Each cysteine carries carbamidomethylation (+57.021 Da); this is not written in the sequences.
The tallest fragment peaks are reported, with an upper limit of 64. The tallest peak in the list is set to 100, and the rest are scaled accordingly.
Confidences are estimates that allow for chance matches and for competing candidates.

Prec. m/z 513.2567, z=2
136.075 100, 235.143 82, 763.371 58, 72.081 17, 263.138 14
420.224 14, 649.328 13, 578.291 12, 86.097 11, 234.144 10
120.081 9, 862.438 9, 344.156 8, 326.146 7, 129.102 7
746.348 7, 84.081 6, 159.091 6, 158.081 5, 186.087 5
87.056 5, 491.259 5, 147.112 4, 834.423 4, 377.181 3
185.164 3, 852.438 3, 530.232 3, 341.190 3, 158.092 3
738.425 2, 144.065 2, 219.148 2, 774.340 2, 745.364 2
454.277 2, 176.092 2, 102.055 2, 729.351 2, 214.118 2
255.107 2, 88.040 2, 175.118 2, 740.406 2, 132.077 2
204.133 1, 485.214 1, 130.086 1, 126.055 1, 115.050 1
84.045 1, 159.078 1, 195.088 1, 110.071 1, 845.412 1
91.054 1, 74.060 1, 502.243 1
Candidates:
1. YVNASAWSK [confident]
PTMs: none
Monoisotopic mass: 1024.4978 Da
Explained intensity: 83%
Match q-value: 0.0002
From protein: Tetratricopeptide repeat protein (SAMN05444388_109159, A0A1M5S7X6)
Location: 488-496
Neutral mass: 1024.499 Da
Residues the ladder does not order: none
Assignments: {"72.08": "imm(V)", "84.08": "imm(K-NH3)", "87.06": "imm(N)", "129.10": "y1-H2O+", "130.09": "y1-NH3+", "136.08": "imm(Y)", "147.11": "y1+", "158.09": "NA-CO internal", "159.08": "AS internal", "159.09": "imm(W)", "186.09": "NA internal", "214.12": "VN internal", "234.14": "y2+", "235.14": "a2+", "263.14": "b2+", "344.16": "NASA internal", "377.18": "b3+", "420.22": "y3+", "491.26": "y4+", "578.29": "y5+", "649.33": "y6+", "745.36": "y7-H2O+", "746.35": "y7-NH3+", "763.37": "y7+", "845.41": "y8-NH3+", "862.44": "y8+"}

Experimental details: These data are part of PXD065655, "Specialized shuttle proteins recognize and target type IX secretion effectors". Species of origin: Flavobacterium johnsoniae. Conditions of this sample: strain: CJ1827 (streptomycin-resistant derivative of ATCC 17061); material: cell lysate; medium: Casitone Yeast Extract (CYE); extract: anti-GFP co-immunoprecipitation after DSSO cross-linking. Peptides were produced with trypsin as the protease. Spectra were acquired on Q Exactive Plus. The software merged each recognised isotope cluster into one peak at charge 1.